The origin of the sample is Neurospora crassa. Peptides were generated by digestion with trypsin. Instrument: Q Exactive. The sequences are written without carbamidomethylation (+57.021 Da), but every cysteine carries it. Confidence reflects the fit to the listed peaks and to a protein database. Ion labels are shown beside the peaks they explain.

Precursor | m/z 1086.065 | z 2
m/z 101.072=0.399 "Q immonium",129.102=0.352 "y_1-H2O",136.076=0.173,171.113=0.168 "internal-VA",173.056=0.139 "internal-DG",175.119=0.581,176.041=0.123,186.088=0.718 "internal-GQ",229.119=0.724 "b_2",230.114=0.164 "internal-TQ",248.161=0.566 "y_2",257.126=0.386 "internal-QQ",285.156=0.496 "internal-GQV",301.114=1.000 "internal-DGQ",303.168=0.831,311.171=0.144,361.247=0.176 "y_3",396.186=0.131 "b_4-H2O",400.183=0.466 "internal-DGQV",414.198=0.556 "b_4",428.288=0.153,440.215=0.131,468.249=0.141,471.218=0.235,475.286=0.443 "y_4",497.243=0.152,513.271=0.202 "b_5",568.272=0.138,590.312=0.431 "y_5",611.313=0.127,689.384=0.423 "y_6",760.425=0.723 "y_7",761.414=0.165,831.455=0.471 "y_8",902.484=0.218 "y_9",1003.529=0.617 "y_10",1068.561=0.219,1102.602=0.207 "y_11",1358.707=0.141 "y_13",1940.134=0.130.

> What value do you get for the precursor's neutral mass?
2170.115 Da, where the mass equals 2 times (m/z − 1.00728).

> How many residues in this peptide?
Number of residues: 21.

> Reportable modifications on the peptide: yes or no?
No, none.

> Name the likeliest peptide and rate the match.
1) LDGQVATQQQVTAAAVDNLTK (99%)

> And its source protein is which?
G2/M phase checkpoint control protein Sum2 (NCU03366, Q7RX24), residues 381 to 401.

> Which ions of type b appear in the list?
b2, b4 and b5.

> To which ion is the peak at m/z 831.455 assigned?
For m/z 831.455, the assignment is y_8: the last 8 residues (AAVDNLTK), charge 1+.